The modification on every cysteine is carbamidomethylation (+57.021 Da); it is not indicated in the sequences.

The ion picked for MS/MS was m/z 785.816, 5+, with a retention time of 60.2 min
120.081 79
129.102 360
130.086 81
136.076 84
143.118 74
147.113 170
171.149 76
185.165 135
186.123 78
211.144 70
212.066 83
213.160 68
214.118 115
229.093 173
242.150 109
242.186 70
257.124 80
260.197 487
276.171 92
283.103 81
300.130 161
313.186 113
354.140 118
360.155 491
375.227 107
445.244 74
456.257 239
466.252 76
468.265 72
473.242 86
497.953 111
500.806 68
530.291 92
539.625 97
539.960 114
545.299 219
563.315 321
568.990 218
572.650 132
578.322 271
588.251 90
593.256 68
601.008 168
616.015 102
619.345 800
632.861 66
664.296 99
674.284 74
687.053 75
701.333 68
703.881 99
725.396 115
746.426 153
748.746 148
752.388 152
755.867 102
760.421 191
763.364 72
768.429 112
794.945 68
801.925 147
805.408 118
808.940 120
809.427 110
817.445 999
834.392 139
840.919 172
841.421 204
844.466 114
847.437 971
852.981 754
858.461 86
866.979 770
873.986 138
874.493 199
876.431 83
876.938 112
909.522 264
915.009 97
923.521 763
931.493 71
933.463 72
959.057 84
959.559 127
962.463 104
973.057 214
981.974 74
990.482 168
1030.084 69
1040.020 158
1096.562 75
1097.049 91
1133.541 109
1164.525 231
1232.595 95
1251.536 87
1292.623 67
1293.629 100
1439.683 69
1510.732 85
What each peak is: y(1) +K 147.113, y(2) +I 260.197, y(3) +D 375.227, y(5) +PF 619.345, y(7) +PM 847.437, y(8) +D 962.463, y(10) +SD 1164.525, y(11) +K 1292.623, y(12) +F 1439.683, y(13) +A 1510.732, y(13)++ 755.867, y(14)++ +V 805.408, y(15)++ +A 840.919, y(16)++ +A 876.431, y(17)++ +N 933.463, y(18)++ +N 990.482, y(19)++ +V 1040.020, y(20)++ +L 1096.562, b(4) 456.257, b(8)++ 500.806, b(12)++ 703.881, b(13)++ +L 760.421, b(14)++ +N 817.445, b(14)+++ 545.299, b(15)++ +V 866.979, b(15)+++ 578.322, b(16)++ +L 923.521, b(16)+++ 616.015, b(17)++ +V 973.057, b(18)++ +N 1030.084, b(18)+++ 687.053, b(20)+++ +NA 748.746, y(1)-H2O 129.102, y(1)-NH3 130.086, y(2)-H2O 242.186, y(18)-NH3++ 981.974, b(15)-NH3++ 858.461, b(16)-NH3++ 915.009, VL-CO internal 185.165, NV-CO internal 186.123, VL internal 213.160, NV internal 214.118, NN internal 229.093, AAV internal 242.150, NAA internal 257.124, FK internal 276.171, NNA internal 300.130, AAVA internal 313.186, PFD internal 360.155, PFDI internal 473.242, PMPFD internal 588.251, PMPFDI internal 701.333, imm F 120.081, imm Y 136.076, y(15)++ isotope 841.421, y(16)++ isotope 876.938, y(11) isotope 1293.629
Possible peptides: {"ALRDFLRKEYGGLNVLVNNAAVAFKSDDPMPFDIK selected as M+1": "90%"}
Modified residues: none | Formula: C178H279N47O51S | Monoisotopic mass: 3923.0404 Da | Backbone bonds with an ion: 22 of 34 | Protein match: Carbonyl reductase [NADPH] 3 (CBR3, O75828) | Organism: Homo sapiens | Precursor neutral mass: 3924.044 Da (M+1 peak) | Order not shown by the fragments: A1-D4, F5-K8, E9-G12, S26-D27, P29-M30, P31-F32

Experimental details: The specimen is from Homo sapiens. The peptides come from proteins digested with trypsin. The technique used to fragment the peptides was HCD.